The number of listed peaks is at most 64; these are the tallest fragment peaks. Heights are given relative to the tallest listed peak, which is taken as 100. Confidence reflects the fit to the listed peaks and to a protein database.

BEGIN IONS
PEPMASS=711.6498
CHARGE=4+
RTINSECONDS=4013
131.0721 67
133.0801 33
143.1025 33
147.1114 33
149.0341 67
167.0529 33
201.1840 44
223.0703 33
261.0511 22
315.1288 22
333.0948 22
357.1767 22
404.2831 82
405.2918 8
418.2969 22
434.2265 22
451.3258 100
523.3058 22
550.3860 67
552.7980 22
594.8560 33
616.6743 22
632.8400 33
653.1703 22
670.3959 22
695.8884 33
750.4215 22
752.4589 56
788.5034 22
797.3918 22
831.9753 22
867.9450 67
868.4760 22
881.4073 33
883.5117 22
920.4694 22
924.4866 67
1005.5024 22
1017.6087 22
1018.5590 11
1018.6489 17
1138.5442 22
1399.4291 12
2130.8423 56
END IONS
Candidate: (itraq8)-IRQELPFMATENIIMAMVK(itraq8) (99%)
Mods: an iTRAQ 8-plex tag on the N-terminus and an iTRAQ 8-plex tag on K19; Theoretical neutral mass: 2842.5733 Da; Mass error: -1.1 ppm; Cleavages seen: 9 of 18; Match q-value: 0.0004; Organism: Homo sapiens; Neutral mass: 2842.570 Da
Matched peaks: internal ENI 357.1767 | b1 418.2969 | y1 451.3258 | y2 550.3860 | b7++ 594.8560 | b9++ 695.8884 | y4 752.4589 | b12++ 867.9450 | y5 883.5117 | b13++ 924.4866

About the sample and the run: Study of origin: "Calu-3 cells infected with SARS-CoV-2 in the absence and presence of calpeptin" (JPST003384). Derived from Homo sapiens. Sample details: strain: Calu-3; material: cells. Peptides were generated by digestion with trypsin. Tandem mass spectra were obtained on TripleTOF 5600.